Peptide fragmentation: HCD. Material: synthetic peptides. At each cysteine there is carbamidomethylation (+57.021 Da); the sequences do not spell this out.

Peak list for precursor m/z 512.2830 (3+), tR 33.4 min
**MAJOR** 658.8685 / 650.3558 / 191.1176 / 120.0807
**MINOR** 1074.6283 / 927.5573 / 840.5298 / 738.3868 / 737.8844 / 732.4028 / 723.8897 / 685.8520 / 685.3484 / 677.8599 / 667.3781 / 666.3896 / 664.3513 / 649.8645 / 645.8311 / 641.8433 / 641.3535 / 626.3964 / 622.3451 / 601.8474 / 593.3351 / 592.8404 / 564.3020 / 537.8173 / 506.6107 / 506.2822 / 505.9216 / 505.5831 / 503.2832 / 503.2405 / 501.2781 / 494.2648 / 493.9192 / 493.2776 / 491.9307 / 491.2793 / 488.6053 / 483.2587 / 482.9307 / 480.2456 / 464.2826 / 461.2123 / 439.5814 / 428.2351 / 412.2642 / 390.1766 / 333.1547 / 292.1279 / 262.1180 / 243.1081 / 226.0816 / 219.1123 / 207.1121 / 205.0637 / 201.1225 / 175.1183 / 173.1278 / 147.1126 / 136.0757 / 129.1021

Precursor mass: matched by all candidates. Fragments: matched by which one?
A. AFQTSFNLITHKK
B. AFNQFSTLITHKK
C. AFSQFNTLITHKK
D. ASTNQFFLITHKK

Answer B: AFNQFSTLITHKK. Counting the matched b and y ions gives 6 for A, 14 for B, 7 for C and 4 for D.

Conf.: firm
Ions assigned: 120.08 is F immonium, 129.10 is y1-H2O, 147.11 is y1, 191.12 is a2, 219.11 is b2, 243.11 is int. NQ, 262.12 is int. FN, 333.15 is b3, 390.18 is int. FNQ, 412.26 is y3, 439.58 is y11+++, 461.21 is b4, 464.28 is y8++, 488.61 is y12+++, 506.28 is precursor-H2O+++, 506.61 is precursor-NH3+++, 537.82 is y9++, 592.84 is y10-H2O++, 593.34 is y10-NH3++, 601.85 is y10++, 626.40 is y5, 649.86 is y11-H2O++, 650.36 is y11-NH3++, 658.87 is y11++, 723.89 is y12-NH3++, 732.40 is y12++, 840.53 is y7, 927.56 is y8, 1074.63 is y9